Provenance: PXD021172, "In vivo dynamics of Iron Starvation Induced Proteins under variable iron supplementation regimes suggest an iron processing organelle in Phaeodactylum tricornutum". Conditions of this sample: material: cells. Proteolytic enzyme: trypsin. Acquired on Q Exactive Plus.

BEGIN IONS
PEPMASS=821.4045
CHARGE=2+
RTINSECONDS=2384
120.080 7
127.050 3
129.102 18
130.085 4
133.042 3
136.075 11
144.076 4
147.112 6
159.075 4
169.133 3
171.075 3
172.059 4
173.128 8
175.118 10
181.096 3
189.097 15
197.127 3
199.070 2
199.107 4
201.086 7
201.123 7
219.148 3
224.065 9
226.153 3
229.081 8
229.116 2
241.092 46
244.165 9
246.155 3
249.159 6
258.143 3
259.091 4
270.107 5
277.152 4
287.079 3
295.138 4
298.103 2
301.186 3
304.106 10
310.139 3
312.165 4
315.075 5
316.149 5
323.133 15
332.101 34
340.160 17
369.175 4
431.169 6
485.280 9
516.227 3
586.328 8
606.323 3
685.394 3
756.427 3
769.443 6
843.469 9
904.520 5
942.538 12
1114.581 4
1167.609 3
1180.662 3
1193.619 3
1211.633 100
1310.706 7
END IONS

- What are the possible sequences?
  (cam)-NC(cam)VPGDVSAVTPGGVR
Probability: 85%

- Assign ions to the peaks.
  [(133.042, "C(cam) immonium"), (144.076, "a1"), (159.075, "int(SA)"), (169.133, "int(VP-CO)"), (173.128, "int(VT-CO)"), (175.118, "y1"), (181.096, "int(TP-H2O)"), (197.127, "int(VP)"), (199.107, "int(TP)"), (201.123, "int(VT)"), (258.143, "int(VSA)"), (270.107, "int(PGD)"), (304.106, "a2"), (315.075, "b2-NH3"), (332.101, "b2"), (369.175, "int(VPGD)"), (431.169, "b3"), (485.280, "y5"), (586.328, "y6"), (606.323, "y13++"), (685.394, "y7"), (756.427, "y8"), (843.469, "y9"), (942.538, "y10"), (1114.581, "y12"), (1193.619, "y13-H2O"), (1211.633, "y13"), (1310.706, "y14")]